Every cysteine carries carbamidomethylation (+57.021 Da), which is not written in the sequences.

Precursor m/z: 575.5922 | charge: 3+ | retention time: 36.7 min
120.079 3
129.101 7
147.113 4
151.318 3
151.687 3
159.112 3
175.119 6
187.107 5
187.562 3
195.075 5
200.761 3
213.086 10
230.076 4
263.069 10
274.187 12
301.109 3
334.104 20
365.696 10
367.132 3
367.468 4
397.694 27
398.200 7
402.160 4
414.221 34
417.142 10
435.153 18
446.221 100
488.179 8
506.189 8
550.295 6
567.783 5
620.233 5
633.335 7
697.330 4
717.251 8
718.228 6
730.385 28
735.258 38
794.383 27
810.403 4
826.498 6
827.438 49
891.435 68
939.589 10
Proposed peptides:
1) M[+15.9949]DATANDVPPM[+15.9949]FEVR (99%)
Modified residues: oxidation on M1 and oxidation on M11
Matched intensity: 85%
Bonds covered: 12 of 14
From protein: Protein disulfide-isomerase (pdi-3, G5ED07)
Measured neutral mass: 1723.755 Da
Stretches of unproven order: M1-D2, F12-E13
Fragment matches: 446.221 (y7++), 891.435 (y7), 827.438 (y7-CH4SO), 735.258 (b7), 414.221 (y7-CH4SO++), 730.385 (y6-CH4SO), 397.694 (y6++), 794.383 (y6), 334.104 (b3), 435.153 (b4), 274.187 (y2), 263.069 (b2), 417.142 (b4-H2O), 365.696 (y6-CH4SO++), 506.189 (b5), 488.179 (b5-H2O), 717.251 (b7-H2O), 633.335 (y5-CH4SO), 175.119 (y1), 718.228 (b7-NH3), 550.295 (y4), 620.233 (b6), 697.330 (y5), 230.076 (internal-ND), 402.160 (internal-TAND), 120.079 (immonium F)

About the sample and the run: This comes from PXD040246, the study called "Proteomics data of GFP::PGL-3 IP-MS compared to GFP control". The sample is from Caenorhabditis elegans. Recorded for this sample: material: embryos; treatment: heat stress (26 °C); extract: GFP-Trap immunoprecipitation. Digestion of the proteins employed trypsin. Instrument: Orbitrap Exploris 480; fragmentation: HCD.